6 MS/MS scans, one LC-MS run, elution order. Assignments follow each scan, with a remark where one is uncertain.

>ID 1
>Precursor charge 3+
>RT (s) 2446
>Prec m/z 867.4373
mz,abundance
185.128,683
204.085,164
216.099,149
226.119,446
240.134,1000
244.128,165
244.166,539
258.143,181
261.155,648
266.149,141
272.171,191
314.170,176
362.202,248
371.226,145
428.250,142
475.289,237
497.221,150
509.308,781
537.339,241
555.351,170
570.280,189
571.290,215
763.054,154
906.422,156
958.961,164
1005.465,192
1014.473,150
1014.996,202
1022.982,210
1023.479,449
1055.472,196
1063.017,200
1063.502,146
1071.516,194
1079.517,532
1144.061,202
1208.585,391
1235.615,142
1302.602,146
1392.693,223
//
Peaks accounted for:
m/z 261.16: y2
m/z 362.20: y3
m/z 475.29: y4
m/z 958.96: y16(2+)
m/z 1023.48: y17(2+)
m/z 1144.06: y19(2+)
m/z 185.13: b2
m/z 314.17: b3
m/z 555.35: b5
m/z 1071.52: b9
m/z 1208.59: b10
m/z 1392.69: b12
m/z 1063.50: b18(2+)
m/z 244.13: y2-17
m/z 1014.47: y17-18(2+)
m/z 537.34: b5-18
m/z 216.10: int(TN)
m/z 240.13: int(EK-18)
m/z 258.14: int(EK)
m/z 371.23: int(IEK)
Peptide call: AIEKLEEEQ[+0.9840]HALFARDEDLTNK
Probability: 0.50
Next best: AIEKLEEEQHALFARDEDLTNK with an M+1 precursor (confidence 0.35)

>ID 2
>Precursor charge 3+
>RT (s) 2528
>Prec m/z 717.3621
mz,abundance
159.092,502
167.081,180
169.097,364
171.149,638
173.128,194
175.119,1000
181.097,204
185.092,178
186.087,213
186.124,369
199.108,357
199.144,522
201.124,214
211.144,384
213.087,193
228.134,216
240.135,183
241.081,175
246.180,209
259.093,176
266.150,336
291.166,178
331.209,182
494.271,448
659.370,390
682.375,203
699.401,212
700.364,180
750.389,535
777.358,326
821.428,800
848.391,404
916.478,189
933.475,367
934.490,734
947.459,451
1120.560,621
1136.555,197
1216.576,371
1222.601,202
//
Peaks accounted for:
m/z 175.12: y1
m/z 331.21: y3
m/z 494.27: y4
m/z 750.39: y6
m/z 821.43: y7
m/z 1136.56: y10
m/z 699.40: b7
m/z 1216.58: b11
m/z 291.17: b6-17(2+)
m/z 682.38: b7-17
Peptide call: LAKVDATE[+57.0215]ESDLAQQYGVR
Probability: 0.10
Next best: LAKVDATEE[+57.0215]SDLAQQYGVR (confidence 0.10); [+57.0215]-LAKVDATEESDLAQQYGVR (confidence 0.05)

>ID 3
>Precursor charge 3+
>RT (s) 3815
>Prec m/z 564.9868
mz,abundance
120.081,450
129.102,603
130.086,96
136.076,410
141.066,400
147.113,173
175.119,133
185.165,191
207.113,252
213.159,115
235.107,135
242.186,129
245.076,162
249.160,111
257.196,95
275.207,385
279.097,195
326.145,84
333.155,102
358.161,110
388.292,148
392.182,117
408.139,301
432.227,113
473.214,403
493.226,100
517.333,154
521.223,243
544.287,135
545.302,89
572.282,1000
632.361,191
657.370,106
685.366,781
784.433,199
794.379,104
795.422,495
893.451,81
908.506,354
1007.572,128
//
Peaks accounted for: none
Peptide call: no peptide assigned

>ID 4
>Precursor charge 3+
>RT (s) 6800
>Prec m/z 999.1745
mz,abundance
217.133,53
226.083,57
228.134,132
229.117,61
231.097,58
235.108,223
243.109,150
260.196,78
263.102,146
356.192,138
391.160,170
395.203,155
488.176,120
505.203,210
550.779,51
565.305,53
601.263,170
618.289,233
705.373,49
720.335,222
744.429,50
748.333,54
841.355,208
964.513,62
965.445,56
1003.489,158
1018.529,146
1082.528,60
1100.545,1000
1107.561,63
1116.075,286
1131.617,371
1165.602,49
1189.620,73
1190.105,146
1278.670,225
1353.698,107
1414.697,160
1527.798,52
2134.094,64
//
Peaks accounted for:
m/z 260.20: y2
m/z 720.34: y6
m/z 1003.49: y9
m/z 1100.55: y10
m/z 550.78: y10(2+)
m/z 1414.70: y13
m/z 1527.80: y14
m/z 2134.09: y20
m/z 1116.08: y21(2+)
m/z 1189.62: y22(2+)
m/z 263.10: b2
m/z 391.16: b3
m/z 505.20: b4
m/z 618.29: b5
m/z 1082.53: y10-18
m/z 1107.56: y21-17(2+)
m/z 488.18: b4-17
m/z 601.26: b5-17
m/z 748.33: b6-17
m/z 235.11: a2
m/z 228.13: int(NI)
m/z 229.12: int(DL)
m/z 243.11: int(QN)
m/z 356.19: int(QNI)
Peptide call: N[+0.9840]FQNIFPPSATLHLSNIPPSVSEEDLK
Probability: 0.80

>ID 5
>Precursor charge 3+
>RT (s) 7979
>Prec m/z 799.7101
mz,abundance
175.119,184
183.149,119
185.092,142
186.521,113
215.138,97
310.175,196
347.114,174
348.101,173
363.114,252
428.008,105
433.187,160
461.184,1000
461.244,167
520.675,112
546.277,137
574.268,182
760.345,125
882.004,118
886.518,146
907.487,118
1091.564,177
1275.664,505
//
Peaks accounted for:
m/z 310.18: y2
m/z 907.49: y8
m/z 1091.56: y10
m/z 1275.66: y12
m/z 348.10: b3
m/z 461.18: b4
m/z 574.27: b5
m/z 760.35: b6
m/z 433.19: a4
m/z 546.28: a5
m/z 185.09: int(PS)
m/z 347.11: int(WC[+57.0215])
m/z 363.11: int(C[+57.0215]MA)
Peptide call: C[+39.9949]GFLLWC[+57.0215]MAPSPSNGAELLYK
Probability: 0.40

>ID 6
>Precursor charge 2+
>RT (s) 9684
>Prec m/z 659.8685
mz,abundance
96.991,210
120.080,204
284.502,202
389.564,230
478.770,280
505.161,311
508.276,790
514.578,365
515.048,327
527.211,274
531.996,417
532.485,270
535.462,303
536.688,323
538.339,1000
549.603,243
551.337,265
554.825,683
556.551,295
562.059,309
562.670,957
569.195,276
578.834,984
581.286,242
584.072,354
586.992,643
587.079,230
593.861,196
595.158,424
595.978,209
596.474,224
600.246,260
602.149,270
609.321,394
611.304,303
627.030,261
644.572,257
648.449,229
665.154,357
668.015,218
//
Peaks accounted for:
m/z 581.29: y5
m/z 120.08: imm. F
Peptide call: RHKTTIFTDAK with an M+1 precursor
Probability: 0.50

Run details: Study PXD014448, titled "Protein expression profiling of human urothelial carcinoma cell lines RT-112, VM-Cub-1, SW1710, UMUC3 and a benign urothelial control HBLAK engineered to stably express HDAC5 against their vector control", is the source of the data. This one is from Homo sapiens. Sample details: strain: HBLAK; material: cultured cells; genotype: empty vector control; health: benign urothelial; medium: CnT-Prime epithelial culture medium. Digestion protease: trypsin. MS2 spectra: HCD, acquired on Q Exactive.